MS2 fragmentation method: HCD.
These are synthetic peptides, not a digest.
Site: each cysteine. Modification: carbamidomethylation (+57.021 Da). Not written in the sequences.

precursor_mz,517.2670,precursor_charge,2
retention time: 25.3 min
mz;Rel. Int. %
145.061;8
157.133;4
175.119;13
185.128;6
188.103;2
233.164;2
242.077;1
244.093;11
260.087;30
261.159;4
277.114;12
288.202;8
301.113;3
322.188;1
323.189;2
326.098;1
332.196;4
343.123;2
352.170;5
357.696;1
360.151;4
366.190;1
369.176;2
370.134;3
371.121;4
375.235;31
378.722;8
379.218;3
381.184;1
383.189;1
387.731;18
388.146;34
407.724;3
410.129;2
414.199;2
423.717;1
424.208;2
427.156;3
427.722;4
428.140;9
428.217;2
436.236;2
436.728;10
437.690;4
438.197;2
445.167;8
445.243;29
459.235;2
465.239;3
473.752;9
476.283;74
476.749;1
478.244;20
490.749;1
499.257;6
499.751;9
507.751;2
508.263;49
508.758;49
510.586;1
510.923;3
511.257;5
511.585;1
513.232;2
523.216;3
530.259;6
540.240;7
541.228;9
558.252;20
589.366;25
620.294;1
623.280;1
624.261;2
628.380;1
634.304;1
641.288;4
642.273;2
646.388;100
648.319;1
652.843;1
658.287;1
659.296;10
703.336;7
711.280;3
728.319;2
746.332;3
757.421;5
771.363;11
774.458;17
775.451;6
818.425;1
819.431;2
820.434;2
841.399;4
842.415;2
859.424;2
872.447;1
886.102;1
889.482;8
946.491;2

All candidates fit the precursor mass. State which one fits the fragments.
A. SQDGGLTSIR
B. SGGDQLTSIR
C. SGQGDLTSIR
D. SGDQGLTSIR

D
How many b and y ions match? 15 for A, 15 for B, 15 for C and 18 for D.

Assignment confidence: firm, 99%
Peak labels:
m/z 145.06: b2
m/z 175.12: y1
m/z 242.08: b3-H2O
m/z 244.09: internal DQ
m/z 260.09: b3
m/z 288.20: y2
m/z 301.11: internal GDQ
m/z 360.15: a4
m/z 370.13: b4-H2O
m/z 371.12: b4-NH3
m/z 375.24: y3
m/z 378.72: y7-H2O^2
m/z 379.22: y7-NH3^2
m/z 387.73: y7^2
m/z 388.15: b4
m/z 414.20: internal DQGL
m/z 427.16: b5-H2O
m/z 428.14: b5-NH3
m/z 436.24: y8-H2O^2
m/z 436.73: y8-NH3^2
m/z 445.17: b5
m/z 445.24: y8^2
m/z 465.24: y9-NH3^2
m/z 473.75: y9^2
m/z 476.28: y4
m/z 508.26: precursor-H2O^2
m/z 508.76: precursor-NH3^2
m/z 530.26: a6
m/z 540.24: b6-H2O
m/z 541.23: b6-NH3
m/z 558.25: b6
m/z 589.37: y5
m/z 628.38: y6-H2O
m/z 641.29: b7-H2O
m/z 642.27: b7-NH3
m/z 646.39: y6
m/z 659.30: b7
m/z 728.32: b8-H2O
m/z 746.33: b8
m/z 757.42: y7-NH3
m/z 841.40: b9-H2O
m/z 872.45: y8-NH3
m/z 889.48: y8
m/z 946.49: y9